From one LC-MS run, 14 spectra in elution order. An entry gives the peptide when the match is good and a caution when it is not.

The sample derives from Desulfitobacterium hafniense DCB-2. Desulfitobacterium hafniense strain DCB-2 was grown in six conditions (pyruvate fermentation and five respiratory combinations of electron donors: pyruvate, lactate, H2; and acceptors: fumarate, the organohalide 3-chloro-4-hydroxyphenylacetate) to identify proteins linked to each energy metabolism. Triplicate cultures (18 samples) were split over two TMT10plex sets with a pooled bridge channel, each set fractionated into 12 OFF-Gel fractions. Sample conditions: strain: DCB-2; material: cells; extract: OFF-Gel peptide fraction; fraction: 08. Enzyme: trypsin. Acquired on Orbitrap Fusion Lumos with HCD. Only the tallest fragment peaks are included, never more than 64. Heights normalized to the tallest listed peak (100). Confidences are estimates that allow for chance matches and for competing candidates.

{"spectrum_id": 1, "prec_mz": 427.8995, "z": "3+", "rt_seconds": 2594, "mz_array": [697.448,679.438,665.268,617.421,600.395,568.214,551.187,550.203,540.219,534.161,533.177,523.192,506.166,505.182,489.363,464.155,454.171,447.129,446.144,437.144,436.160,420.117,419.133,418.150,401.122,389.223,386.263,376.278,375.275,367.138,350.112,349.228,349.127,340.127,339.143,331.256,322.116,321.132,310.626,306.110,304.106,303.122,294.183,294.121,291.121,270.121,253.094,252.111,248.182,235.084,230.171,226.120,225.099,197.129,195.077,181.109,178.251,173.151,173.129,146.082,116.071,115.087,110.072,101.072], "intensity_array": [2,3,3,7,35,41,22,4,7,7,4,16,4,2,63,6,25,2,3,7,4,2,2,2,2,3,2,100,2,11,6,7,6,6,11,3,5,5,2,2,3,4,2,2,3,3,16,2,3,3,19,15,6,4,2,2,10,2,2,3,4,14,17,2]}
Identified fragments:
- 101.072: Q immonium
- 110.072: H immonium
- 225.099: int. SH
- 226.120: int. PQ
- 230.171: intact tag
- 253.094: int. HD
- 321.132: b3-18
- 322.116: b3-17
- 339.143: b3
- 340.127: int. SHD
- 349.228: y4-17^2+
- 367.138: int. HDN
- 376.278: y1
- 436.160: b4-18
- 437.144: b4-17
- 454.171: b4
- 489.363: y2
- 540.219: a5
- 550.203: b5-18
- 551.187: b5-17
- 568.214: b5
- 600.395: y3-17
- 617.421: y3
- 665.268: b6
- 697.448: y4-17
Possible peptides:
1) NSHDNPQIK[TMT6plex] (confidence 98%)
Chemical formula: C51[13C]4H89N16[15N]O18
Neutral mass: 1280.677 Da

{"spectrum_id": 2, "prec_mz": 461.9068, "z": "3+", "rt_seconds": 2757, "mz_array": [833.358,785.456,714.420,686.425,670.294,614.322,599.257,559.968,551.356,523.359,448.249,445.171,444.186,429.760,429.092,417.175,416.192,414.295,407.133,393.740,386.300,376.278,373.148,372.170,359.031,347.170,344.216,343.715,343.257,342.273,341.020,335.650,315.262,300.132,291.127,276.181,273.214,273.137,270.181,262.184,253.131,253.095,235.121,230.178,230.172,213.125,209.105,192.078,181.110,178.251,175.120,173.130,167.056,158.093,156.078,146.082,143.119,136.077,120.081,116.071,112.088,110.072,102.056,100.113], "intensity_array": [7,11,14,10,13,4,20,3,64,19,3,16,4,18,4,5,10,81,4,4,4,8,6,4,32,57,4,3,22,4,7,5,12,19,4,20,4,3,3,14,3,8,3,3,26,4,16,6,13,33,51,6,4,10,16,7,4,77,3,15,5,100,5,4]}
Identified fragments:
- 110.072: H immonium
- 112.088: R-17 immonium
- 136.077: Y immonium
- 158.093: y1-17
- 175.120: y1
- 181.110: int. AH-28
- 209.105: int. AH
- 230.172: intact tag
- 253.095: int. HN[Deamidated]
- 276.181: b3^2+
- 291.127: y5-18^2+
- 300.132: y5^2+
- 315.262: a1
- 335.650: y6^2+
- 343.257: b1
- 347.170: y3
- 372.170: int. AHY
- 386.300: a2
- 414.295: b2
- 444.186: y4-18
- 445.171: y4-17
- 523.359: a3
- 551.356: b3
- 599.257: y5
- 670.294: y6
- 686.425: a4
- 714.420: b4
- 785.456: b5
- 833.358: y7
Possible peptides:
1) [TMT6plex]-IAHYAHN[Deamidated]GDR (confidence 99%)
Chemical formula: C57[13C]4H91N18[15N]O18
Neutral mass: 1382.699 Da

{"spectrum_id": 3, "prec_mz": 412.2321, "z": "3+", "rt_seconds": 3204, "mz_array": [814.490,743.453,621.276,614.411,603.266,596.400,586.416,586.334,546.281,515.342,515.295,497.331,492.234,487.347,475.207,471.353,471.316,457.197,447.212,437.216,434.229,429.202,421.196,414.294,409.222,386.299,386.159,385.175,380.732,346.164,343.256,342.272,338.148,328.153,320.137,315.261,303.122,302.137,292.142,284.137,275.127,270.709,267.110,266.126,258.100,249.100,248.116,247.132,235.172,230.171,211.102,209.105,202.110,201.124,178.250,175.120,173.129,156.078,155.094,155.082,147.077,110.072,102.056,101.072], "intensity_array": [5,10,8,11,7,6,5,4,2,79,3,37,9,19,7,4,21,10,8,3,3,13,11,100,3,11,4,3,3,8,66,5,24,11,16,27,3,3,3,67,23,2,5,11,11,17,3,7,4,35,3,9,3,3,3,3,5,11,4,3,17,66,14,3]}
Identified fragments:
- 101.072: Q immonium
- 102.056: E immonium
- 110.072: H immonium
- 147.077: y1
- 173.129: int. TV-28
- 201.124: int. TV
- 209.105: int. AH
- 211.102: y3^2+
- 230.171: intact tag
- 247.132: int. HH-28
- 266.126: y2-18
- 267.110: y2-17
- 275.127: int. HH
- 284.137: y2
- 302.137: y5-18^2+
- 315.261: a1
- 320.137: int. EAH-18
- 338.148: int. EAH
- 343.256: b1
- 346.164: int. AHH
- 386.299: a2
- 414.294: b2
- 421.196: y3
- 437.216: int. VEAH
- 475.207: y4-17
- 487.347: a3
- 492.234: y4
- 497.331: b3-18
- 515.342: b3
- 586.416: a4
- 596.400: b4-18
- 603.266: y5-18
- 614.411: b4
- 621.276: y5
- 743.453: b5
- 814.490: b6
Possible peptides:
1) [TMT6plex]-IATVEAHHQ (confidence 99%)
Chemical formula: C51[13C]4H88N15[15N]O16
Neutral mass: 1233.674 Da

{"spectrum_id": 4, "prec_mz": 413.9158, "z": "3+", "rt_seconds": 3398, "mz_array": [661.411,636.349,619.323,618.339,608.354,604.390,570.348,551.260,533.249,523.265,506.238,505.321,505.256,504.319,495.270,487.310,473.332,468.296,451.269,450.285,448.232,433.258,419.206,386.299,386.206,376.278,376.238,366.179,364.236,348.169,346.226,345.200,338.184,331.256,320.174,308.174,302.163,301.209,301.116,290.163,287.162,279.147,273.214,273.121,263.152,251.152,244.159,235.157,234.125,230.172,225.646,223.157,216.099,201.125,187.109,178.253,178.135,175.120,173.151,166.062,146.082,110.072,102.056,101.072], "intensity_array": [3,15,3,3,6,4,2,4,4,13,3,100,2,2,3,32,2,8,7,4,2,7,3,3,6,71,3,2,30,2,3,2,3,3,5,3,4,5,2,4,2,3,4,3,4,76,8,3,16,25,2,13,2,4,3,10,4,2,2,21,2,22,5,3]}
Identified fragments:
- 101.072: Q immonium
- 102.056: E immonium
- 110.072: H immonium
- 201.125: int. LS
- 216.099: int. SQ
- 223.157: a2
- 230.172: intact tag
- 244.159: y2-18^2+
- 251.152: b2
- 273.121: int. SQG
- 320.174: int. HLS-18
- 338.184: int. HLS
- 346.226: b3-18
- 364.236: b3
- 376.278: y1
- 386.206: int. LSQG
- 433.258: b4-18
- 451.269: b4
- 487.310: y2-18
- 505.321: y2
- 604.390: y3
- 608.354: a6
- 618.339: b6-18
- 619.323: b6-17
- 636.349: b6
- 661.411: y4
Possible peptides:
1) IHLSQGVEK[TMT6plex] (confidence 99%)
Chemical formula: C52[13C]4H95N14[15N]O16
Neutral mass: 1238.726 Da

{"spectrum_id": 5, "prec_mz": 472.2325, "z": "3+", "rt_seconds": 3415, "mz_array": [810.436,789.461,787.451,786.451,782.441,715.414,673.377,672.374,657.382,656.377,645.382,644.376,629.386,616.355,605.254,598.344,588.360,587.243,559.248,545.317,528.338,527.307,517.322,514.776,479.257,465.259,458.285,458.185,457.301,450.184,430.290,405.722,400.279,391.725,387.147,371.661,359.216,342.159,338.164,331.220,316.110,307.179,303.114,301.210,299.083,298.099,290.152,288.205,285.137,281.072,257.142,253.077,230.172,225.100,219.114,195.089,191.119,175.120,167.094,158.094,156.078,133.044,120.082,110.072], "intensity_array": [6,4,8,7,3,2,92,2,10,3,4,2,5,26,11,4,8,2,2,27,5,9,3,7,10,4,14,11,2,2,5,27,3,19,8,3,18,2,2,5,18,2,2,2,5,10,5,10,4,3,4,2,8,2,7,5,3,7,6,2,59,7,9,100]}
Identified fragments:
- 110.072: H immonium
- 120.082: F immonium
- 133.044: C(cam) immonium
- 156.078: y1
- 167.094: int. GH-28
- 191.119: int. FA-28
- 195.089: int. GH
- 219.114: int. FA
- 230.172: intact tag
- 257.142: int. HF-28
- 285.137: int. HF
- 290.152: int. FAA
- 298.099: y2-18
- 303.114: int. AAC[Carbamidomethyl]
- 316.110: y2
- 331.220: a1
- 342.159: int. GHF
- 359.216: b1
- 371.661: y6^2+
- 387.147: y3
- 405.722: b6^2+
- 430.290: a2
- 450.184: int. FAAC[Carbamidomethyl]
- 458.185: y4
- 458.285: b2
- 479.257: b7^2+
- 514.776: b8^2+
- 517.322: a3
- 527.307: b3-18
- 545.317: b3
- 588.360: a4
- 598.344: b4-18
- 605.254: y5
- 616.355: b4
- 645.382: a5
- 673.377: b5
- 782.441: a6
- 810.436: b6
Possible peptides:
1) [TMT6plex]-EVSAGHFAAC[Carbamidomethyl]H (confidence 99%)
Chemical formula: C58[13C]4H92N17[15N]O18S
Neutral mass: 1413.676 Da

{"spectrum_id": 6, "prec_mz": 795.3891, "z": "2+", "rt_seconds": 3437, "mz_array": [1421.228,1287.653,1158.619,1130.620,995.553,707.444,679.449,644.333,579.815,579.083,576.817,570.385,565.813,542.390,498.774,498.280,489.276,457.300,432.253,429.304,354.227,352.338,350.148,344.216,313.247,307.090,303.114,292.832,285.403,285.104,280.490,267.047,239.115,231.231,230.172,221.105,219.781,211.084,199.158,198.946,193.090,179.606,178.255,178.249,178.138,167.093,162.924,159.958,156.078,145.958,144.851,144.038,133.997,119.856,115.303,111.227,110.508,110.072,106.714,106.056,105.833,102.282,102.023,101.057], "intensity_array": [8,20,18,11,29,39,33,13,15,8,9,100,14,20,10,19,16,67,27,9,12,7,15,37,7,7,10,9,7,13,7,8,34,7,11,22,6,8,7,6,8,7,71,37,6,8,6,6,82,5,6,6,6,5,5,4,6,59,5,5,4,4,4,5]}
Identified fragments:
- 110.072: H immonium
- 156.078: y1
- 230.172: intact tag
- 239.115: y2-64
- 285.104: y2-18
- 303.114: y2
- 344.216: b1
- 429.304: a2
- 432.253: b6-18^2+
- 457.300: b2
- 489.276: b7-18^2+
- 498.280: b7^2+
- 542.390: a3
- 570.385: b3
- 579.815: b8^2+
- 644.333: b9^2+
- 679.449: a4
- 707.444: b4
- 995.553: b7
- 1130.620: a8
- 1158.619: b8
- 1287.653: b9
Possible peptides:
1) [TMT6plex]-NLIHSSNYEM[Oxidation]H (confidence 99%)
Chemical formula: C65[13C]4H105N18[15N]O22S
Neutral mass: 1588.764 Da

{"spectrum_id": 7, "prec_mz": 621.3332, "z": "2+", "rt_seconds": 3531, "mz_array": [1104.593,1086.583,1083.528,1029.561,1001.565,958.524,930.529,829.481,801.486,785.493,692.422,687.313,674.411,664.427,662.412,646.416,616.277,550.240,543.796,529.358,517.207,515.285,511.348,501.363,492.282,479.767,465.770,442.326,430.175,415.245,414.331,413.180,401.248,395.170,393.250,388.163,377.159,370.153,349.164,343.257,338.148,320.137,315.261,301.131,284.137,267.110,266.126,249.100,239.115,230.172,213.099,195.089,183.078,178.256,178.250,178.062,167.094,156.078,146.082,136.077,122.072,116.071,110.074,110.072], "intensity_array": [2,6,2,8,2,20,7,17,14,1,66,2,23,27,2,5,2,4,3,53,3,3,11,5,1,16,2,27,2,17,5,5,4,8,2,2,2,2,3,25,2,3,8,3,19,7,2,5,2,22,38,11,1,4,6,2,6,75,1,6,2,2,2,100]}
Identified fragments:
- 110.072: H immonium
- 136.077: Y immonium
- 156.078: y1
- 195.089: y2-18
- 213.099: y2
- 230.172: intact tag
- 239.115: int. HE-28
- 249.100: int. HE-18
- 266.126: y3-18
- 267.110: int. HE
- 284.137: y3
- 301.131: int. YH
- 315.261: a1
- 320.137: int. HEA-18
- 338.148: int. HEA
- 343.257: b1
- 370.153: int. SYH-18
- 388.163: int. SYH
- 395.170: y4-18
- 413.180: y4
- 414.331: a2
- 415.245: b5^2+
- 430.175: int. YHE
- 442.326: b2
- 479.767: b6^2+
- 501.363: a3
- 511.348: b3-18
- 515.285: b7^2+
- 517.207: int. SYHE
- 529.358: b3
- 543.796: b8^2+
- 550.240: y5
- 664.427: a4
- 674.411: b4-18
- 692.422: b4
- 801.486: a5
- 829.481: b5
- 930.529: a6
- 958.524: b6
- 1001.565: a7
- 1029.561: b7
- 1086.583: b8
Possible peptides:
1) [TMT6plex]-LVSYHEAGH (confidence 99%)
Chemical formula: C53[13C]4H85N14[15N]O16
Neutral mass: 1240.652 Da

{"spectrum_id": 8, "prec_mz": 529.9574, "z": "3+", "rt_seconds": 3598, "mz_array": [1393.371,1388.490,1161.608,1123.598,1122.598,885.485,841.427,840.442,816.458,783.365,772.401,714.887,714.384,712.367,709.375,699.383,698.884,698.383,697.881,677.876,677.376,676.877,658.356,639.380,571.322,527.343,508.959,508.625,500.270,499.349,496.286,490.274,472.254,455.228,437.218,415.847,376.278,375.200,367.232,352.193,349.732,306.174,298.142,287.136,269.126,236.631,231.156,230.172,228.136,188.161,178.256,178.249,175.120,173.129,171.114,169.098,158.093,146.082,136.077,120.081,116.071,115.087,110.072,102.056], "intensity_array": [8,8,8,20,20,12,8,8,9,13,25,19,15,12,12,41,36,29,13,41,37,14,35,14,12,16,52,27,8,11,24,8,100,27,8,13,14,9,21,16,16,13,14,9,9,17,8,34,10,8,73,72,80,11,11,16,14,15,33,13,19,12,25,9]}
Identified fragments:
- 102.056: E immonium
- 158.093: y1-17
- 175.120: y1
- 230.172: intact tag
- 236.631: y4^2+
- 287.136: y2-17
- 298.142: int. PAE
- 352.193: b4^2+
- 375.200: y3
- 455.228: y4-17
- 472.254: y4
- 500.270: b7-18^2+
- 508.625: precursor-64^3+
- 571.322: y5
- 639.380: b4-64
- 658.356: y6
- 772.401: y7
- 816.458: b5
- 885.485: y8
Possible peptides:
1) [TMT6plex]-RP[Oxidation]GM[Oxidation]INSVPAER (confidence 70%)
2) something unlisted (confidence 30%)
Neutral mass: 1586.850 Da

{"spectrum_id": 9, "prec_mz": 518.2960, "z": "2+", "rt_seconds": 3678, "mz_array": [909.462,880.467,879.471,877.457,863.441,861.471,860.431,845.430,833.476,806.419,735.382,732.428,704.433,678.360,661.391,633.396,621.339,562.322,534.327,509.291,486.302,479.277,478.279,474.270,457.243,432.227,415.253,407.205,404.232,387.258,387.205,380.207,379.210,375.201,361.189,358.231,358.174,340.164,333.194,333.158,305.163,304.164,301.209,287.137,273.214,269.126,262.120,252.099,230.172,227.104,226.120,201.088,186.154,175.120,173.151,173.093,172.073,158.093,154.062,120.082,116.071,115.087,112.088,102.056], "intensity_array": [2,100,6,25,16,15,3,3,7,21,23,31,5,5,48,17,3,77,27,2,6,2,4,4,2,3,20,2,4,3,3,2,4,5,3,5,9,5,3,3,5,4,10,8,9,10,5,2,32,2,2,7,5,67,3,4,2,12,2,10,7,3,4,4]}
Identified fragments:
- 102.056: E immonium
- 112.088: R-17 immonium
- 120.082: F immonium
- 158.093: y1-17
- 173.093: int. AE-28
- 175.120: y1
- 201.088: int. AE
- 230.172: intact tag
- 262.120: int. GGF
- 273.214: a1
- 287.137: y2-17
- 301.209: b1
- 304.164: y2
- 358.174: y3-17
- 358.231: b2
- 361.189: int. GGFV
- 375.201: y3
- 387.258: a3
- 415.253: b3
- 457.243: y4-17
- 474.270: y4
- 509.291: precursor-18^2+
- 534.327: a4
- 562.322: b4
- 621.339: y5
- 633.396: a5
- 661.391: b5
- 678.360: y6
- 704.433: a6
- 732.428: b6
- 735.382: y7
- 833.476: a7
- 861.471: b7
Possible peptides:
1) [TMT6plex]-AGGFVAER (confidence 99%)
Chemical formula: C43[13C]4H75N12[15N]O13
Neutral mass: 1034.577 Da

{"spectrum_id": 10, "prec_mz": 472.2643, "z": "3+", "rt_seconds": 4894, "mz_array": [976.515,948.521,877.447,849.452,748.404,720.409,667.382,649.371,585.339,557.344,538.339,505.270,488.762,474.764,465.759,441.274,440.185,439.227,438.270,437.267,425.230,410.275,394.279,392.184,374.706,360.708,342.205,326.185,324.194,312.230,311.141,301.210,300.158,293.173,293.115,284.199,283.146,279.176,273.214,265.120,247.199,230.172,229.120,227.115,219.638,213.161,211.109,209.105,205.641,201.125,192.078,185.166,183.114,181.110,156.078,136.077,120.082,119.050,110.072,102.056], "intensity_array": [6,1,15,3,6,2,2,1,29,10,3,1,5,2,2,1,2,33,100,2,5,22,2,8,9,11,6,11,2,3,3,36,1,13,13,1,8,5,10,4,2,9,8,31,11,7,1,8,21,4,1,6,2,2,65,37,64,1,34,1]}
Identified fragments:
- 102.056: E immonium
- 110.072: H immonium
- 120.082: F immonium
- 136.077: Y immonium
- 156.078: y1
- 185.166: int. VI-28
- 201.125: int. EV-28
- 209.105: y2-18
- 211.109: int. EV-18
- 213.161: int. VI
- 219.638: b2^2+
- 227.115: y2
- 229.120: int. EV
- 230.172: intact tag
- 265.120: int. YE-28
- 273.214: a1
- 283.146: int. FY-28
- 284.199: int. IVA
- 293.115: int. YE
- 293.173: b3^2+
- 301.210: b1
- 311.141: int. FY
- 312.230: int. VIV
- 324.194: int. EVI-18
- 326.185: y3
- 342.205: int. EVI
- 374.706: b4^2+
- 392.184: int. YEV
- 410.275: a2
- 438.270: b2
- 439.227: b5^2+
- 440.185: int. FYE
- 441.274: int. EVIV
- 488.762: b6^2+
- 505.270: int. YEVI
- 538.339: y5
- 557.344: a3
- 585.339: b3
- 649.371: y6-18
- 667.382: y6
- 720.409: a4
- 748.404: b4
- 849.452: a5
- 877.447: b5
- 948.521: a6
- 976.515: b6
Possible peptides:
1) [TMT6plex]-AHFYEVIVAH (confidence 99%)
Chemical formula: C65[13C]4H100N15[15N]O16
Neutral mass: 1413.771 Da

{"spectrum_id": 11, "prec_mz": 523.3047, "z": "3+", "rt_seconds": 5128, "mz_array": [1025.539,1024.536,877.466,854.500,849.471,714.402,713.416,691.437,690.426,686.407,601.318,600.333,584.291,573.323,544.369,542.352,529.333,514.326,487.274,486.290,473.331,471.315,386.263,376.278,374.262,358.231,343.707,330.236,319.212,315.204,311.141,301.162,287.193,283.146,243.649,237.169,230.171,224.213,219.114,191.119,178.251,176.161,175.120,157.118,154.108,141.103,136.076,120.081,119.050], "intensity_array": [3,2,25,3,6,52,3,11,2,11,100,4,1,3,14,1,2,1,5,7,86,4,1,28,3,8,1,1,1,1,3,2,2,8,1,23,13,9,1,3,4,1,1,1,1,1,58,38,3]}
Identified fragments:
- 120.081: F immonium
- 136.076: Y immonium
- 191.119: int. FA-28
- 219.114: int. FA
- 230.171: intact tag
- 237.169: y2^2+
- 283.146: int. YF-28
- 287.193: b1
- 311.141: int. YF
- 330.236: a2
- 358.231: b2
- 376.278: y1
- 473.331: y2
- 486.290: b3
- 544.369: y3
- 573.323: a4
- 584.291: b4-17
- 601.318: b4
- 686.407: a5
- 691.437: y4
- 714.402: b5
- 849.471: a6
- 854.500: y5
- 877.466: b6
- 1024.536: b7
- 1025.539: b7 13C
Possible peptides:
1) [TMT6plex]-GAQN[Deamidated]IYFAPK[TMT6plex] (confidence 85%)
2) [TMT6plex]-GAQ[Deamidated]NIYFAPK[TMT6plex] (confidence 10%)
The doubt is over which residue is modified.
Chemical formula: C68[13C]8H116N14[15N]2O19
Neutral mass: 1566.892 Da

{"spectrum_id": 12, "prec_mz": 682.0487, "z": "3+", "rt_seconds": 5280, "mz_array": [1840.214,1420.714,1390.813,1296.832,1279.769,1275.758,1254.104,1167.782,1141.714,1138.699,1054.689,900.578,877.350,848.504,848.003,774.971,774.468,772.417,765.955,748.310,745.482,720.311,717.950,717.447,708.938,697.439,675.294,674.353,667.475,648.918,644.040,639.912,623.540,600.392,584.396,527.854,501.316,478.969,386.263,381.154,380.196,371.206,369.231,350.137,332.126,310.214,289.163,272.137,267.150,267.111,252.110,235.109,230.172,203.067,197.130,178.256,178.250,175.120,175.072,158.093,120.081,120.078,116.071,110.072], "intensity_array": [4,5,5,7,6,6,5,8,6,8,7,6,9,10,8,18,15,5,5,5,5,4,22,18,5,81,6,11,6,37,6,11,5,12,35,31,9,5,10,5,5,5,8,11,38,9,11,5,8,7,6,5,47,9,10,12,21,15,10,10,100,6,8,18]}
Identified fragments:
- 110.072: H immonium
- 120.081: F immonium
- 158.093: y1-17
- 175.072: a2
- 175.120: y1
- 197.130: int. PV
- 203.067: b2
- 230.172: intact tag
- 235.109: int. SF
- 252.110: int. NH
- 267.111: int. HE
- 272.137: y3-17
- 289.163: y3
- 310.214: int. PVI
- 332.126: b3-18
- 350.137: b3
- 371.206: y4-17
- 380.196: int. HEI
- 381.154: int. NHE
- 501.316: y5
- 527.854: y8^2+
- 584.396: y9^2+
- 600.392: y6
- 639.912: y10-18^2+
- 648.918: y10^2+
- 667.475: int. IK[TMT6plex]PV
- 674.353: b9^2+
- 697.439: y7
- 708.938: y11-17^2+
- 717.447: y11^2+
- 717.950: y11^2+ 13C
- 720.311: a6
- 748.310: b6
- 765.955: y12-17^2+
- 772.417: b11^2+
- 774.468: y12^2+
- 774.971: y12^2+ 13C
- 848.003: y13^2+
- 848.504: y13^2+ 13C
- 877.350: b7
- 1054.689: y8
- 1167.782: y9
- 1296.832: y10
Possible peptides:
1) DSFFNHEIK[TMT6plex]PVIVGGR (confidence 99%)
Chemical formula: C91[13C]4H147N24[15N]O25
Neutral mass: 2043.124 Da

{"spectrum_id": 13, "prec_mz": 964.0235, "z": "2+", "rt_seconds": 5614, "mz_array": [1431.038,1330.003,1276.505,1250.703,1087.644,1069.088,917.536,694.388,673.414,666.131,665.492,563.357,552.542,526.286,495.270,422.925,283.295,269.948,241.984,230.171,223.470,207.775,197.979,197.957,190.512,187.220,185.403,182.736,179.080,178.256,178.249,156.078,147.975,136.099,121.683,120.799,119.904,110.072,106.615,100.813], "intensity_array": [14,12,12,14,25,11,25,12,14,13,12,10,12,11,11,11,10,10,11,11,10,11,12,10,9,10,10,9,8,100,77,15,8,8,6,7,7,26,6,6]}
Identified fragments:
- 110.072: H immonium
- 156.078: y1
- 230.171: intact tag
- 673.414: b5
- 694.388: b11^2+
- 917.536: b7
- 1087.644: b9
- 1250.703: b10
Possible peptides:
1) [TMT6plex]-ALGTTPFLGYHELAAH (confidence 85%)
2) something unlisted (confidence 15%)
Chemical formula: C87[13C]4H136N21[15N]O24
Neutral mass: 1926.032 Da

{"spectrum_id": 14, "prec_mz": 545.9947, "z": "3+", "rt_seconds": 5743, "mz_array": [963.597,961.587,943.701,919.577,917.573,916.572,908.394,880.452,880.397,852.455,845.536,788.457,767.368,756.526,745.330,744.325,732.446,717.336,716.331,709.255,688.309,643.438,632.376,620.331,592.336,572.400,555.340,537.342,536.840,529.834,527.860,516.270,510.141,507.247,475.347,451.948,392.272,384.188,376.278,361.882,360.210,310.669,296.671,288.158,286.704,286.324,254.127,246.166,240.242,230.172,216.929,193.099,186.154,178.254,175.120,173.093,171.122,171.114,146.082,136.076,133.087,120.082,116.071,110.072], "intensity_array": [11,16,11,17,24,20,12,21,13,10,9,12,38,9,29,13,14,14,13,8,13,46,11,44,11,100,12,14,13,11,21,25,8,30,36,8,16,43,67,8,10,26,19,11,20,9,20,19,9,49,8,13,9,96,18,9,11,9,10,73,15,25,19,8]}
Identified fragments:
- 230.172: intact tag
- 286.704: y3^2+
- 376.278: y1
- 475.347: y2
- 507.247: b2
- 572.400: y3
- 592.336: a3
- 620.331: b3
- 643.438: y4
- 756.526: y5
- 767.368: b4
- 852.455: a5
- 880.452: b5
Possible peptides:
1) [TMT6plex]-NM[Dioxidation]IM[Oxidation]ILAPVK[TMT6plex] (confidence 90%)
Chemical formula: C67[13C]8H132N14[15N]2O19S2
Neutral mass: 1634.962 Da